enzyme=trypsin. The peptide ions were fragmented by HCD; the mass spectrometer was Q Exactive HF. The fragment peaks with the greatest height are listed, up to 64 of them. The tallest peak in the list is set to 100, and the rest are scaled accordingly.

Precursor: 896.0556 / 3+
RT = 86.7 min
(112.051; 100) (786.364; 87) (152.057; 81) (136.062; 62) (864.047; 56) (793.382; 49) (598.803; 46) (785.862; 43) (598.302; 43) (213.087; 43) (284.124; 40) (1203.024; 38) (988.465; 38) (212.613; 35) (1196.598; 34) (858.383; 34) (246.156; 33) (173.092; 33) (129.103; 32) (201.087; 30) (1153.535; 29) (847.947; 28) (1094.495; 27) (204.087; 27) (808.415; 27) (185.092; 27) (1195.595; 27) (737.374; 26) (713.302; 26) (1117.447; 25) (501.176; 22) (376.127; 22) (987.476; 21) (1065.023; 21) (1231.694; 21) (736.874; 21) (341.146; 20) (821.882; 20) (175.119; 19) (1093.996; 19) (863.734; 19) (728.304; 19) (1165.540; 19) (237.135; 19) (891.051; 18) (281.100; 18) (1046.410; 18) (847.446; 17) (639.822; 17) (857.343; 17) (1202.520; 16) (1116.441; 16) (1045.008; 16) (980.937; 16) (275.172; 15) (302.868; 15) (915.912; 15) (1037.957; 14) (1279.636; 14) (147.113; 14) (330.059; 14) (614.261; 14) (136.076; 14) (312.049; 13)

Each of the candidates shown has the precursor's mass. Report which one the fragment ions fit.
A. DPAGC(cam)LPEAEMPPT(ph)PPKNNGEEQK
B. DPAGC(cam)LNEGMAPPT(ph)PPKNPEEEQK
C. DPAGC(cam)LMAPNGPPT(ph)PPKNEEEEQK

B, namely DPAGC(cam)LNEGMAPPT(ph)PPKNPEEEQK. Matches (b and y ions) = 7 for A, 13 for B and 7 for C.

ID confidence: 0.99
Peak annotations: [(129.103, "y1-H2O"), (147.113, "y1"), (185.092, "a2"), (213.087, "b2"), (275.172, "y2"), (284.124, "b3"), (341.146, "b4"), (376.127, "int(PPT(ph))"), (501.176, "b5"), (598.302, "y10²⁺"), (598.803, "y10²⁺+i"), (614.261, "b6"), (639.822, "y11-H3PO4²⁺"), (728.304, "b7"), (736.874, "y13-H3PO4²⁺"), (737.374, "y13-H3PO4²⁺+i"), (785.862, "y13²⁺"), (857.343, "b8"), (1116.441, "b11"), (1195.595, "y10"), (1196.598, "y10+i")]